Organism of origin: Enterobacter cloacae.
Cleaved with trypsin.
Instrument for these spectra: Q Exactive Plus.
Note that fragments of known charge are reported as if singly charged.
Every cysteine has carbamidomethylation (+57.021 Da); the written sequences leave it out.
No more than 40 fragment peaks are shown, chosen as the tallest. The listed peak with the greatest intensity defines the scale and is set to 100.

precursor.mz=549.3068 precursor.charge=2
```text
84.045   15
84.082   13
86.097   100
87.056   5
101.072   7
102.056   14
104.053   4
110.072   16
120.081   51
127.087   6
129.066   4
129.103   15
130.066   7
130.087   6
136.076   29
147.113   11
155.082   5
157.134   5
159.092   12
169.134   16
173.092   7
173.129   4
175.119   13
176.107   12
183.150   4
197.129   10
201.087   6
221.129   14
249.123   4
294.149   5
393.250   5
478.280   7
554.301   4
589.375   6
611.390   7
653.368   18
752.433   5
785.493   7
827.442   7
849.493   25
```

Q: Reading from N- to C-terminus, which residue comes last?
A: Residue: lysine (K).

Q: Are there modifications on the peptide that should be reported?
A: Yes. On the peptide: oxidation on M8.

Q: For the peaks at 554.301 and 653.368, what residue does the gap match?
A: They sit 99.067 apart, and that matches valine (V) (residue mass 99.068).

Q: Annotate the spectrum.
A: L/I immonium = 86.097, F immonium = 120.081, y7+ = 849.493, y5+ = 653.368, int PV-CO = 169.134, y1-H2O+ = 129.103, a2+ = 221.129, K-NH3 immonium = 84.082, y1+ = 147.113, int PV = 197.129, y7-CH4SO+ = 785.493, y1-NH3+ = 130.087, y5-CH4SO+ = 589.375, y2+ = 294.149, y6+ = 752.433, y4+ = 554.301, b2+ = 249.123, M immonium = 104.053

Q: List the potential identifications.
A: FTPVVFIM[Oxidation]K [99%]

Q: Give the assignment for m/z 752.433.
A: At m/z 752.433 the ion is y6+, which denotes the last 6 residues (VVFIMK), charge 1+.

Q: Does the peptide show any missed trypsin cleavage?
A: Zero missed sites.

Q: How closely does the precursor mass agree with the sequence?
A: With a calculated m/z of 549.3068, the error comes to 0.0 ppm.

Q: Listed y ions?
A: y1, y2, y4, y5, y6 and y7.